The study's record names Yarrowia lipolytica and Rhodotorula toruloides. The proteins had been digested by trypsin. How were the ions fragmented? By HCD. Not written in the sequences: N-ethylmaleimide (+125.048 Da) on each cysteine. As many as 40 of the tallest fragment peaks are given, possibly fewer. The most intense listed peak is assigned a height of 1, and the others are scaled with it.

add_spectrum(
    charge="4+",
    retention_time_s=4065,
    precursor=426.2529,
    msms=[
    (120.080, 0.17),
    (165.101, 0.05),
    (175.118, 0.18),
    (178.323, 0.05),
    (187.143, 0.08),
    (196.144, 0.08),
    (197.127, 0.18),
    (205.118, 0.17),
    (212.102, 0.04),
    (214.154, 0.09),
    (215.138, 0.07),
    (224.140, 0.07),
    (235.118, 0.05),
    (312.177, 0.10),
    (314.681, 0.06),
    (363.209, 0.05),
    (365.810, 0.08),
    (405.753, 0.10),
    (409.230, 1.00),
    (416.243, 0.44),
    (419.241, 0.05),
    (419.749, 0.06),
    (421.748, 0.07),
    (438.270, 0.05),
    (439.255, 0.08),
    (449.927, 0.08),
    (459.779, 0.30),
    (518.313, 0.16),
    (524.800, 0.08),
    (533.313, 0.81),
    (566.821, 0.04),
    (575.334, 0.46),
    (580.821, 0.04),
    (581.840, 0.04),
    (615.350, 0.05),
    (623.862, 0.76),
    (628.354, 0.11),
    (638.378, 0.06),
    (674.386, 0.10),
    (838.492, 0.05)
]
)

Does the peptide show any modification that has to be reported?
Nope.

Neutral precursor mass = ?
1700.982 Da; that is (m/z − 1.00728) times 4.

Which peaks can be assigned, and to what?
175.12: y1
312.18: y2
409.23: y3
205.12: y3(2+)
518.31: y8(2+)
575.33: y9(2+)
623.86: y10(2+)
416.24: y10(3+)
674.39: y11(2+)
449.93: y11(3+)
566.82: y9-NH3(2+)
615.35: y10-NH3(2+)
224.14: b2-H2O
438.27: b4-H2O
439.26: b4-NH3
459.78: b8-H2O(2+)
533.31: b9-H2O(2+)
581.84: b10-H2O(2+)
638.38: b11-H2O(2+)
214.15: a2
421.75: precursor-H2O(4+)
187.14: int(LT-CO)
197.13: int(LT-H2O)
212.10: int(PN)
215.14: int(LT)
235.12: int(PH)
628.35: int(PNLRF)
120.08: imm F

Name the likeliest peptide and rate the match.
QLLTPNLRFPLPHR, very high, 99%